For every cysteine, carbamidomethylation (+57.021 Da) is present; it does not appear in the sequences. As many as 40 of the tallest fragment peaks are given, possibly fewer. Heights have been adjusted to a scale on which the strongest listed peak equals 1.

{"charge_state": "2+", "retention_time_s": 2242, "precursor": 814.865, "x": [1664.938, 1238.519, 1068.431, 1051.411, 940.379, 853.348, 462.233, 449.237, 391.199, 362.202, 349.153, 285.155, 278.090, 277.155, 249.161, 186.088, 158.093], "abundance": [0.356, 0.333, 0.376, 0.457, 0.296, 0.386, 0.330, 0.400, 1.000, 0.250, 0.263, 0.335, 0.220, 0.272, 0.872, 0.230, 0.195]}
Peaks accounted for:
362.202,y3+ +SQK
449.237,y4+ +S
853.348,y7+ +CED
940.379,y8+ +S
1068.431,y9+ +Q
1238.519,y11+ +AV
277.155,b2+ +LY
391.199,b3+ +N
462.233,b4+ +A
1051.411,y9-NH3+
249.161,a2+
158.093,internal NA-CO
186.088,internal NA
285.155,internal NAV
349.153,internal YNA
Candidate peptides: {"LYNAVQSCEDSSQK": "99%"}
Molecular formula: C66H105N19O27S; Calculated mass: 1627.7148 Da; Bond coverage: 8 of 13; Protein: Uncharacterized protein (THAPSDRAFT_24862, B8CCH2)

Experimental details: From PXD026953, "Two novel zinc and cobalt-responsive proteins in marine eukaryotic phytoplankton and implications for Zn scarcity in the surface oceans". Recorded for this sample: organism: Thalassiosira pseudonana; strain: CCMP1335; material: whole cells; treatment: cobalt added (no zinc); time: log phase; medium: EDTA-buffered trace metal seawater medium. The digest was prepared with trypsin. Analysis was carried out on Q Exactive.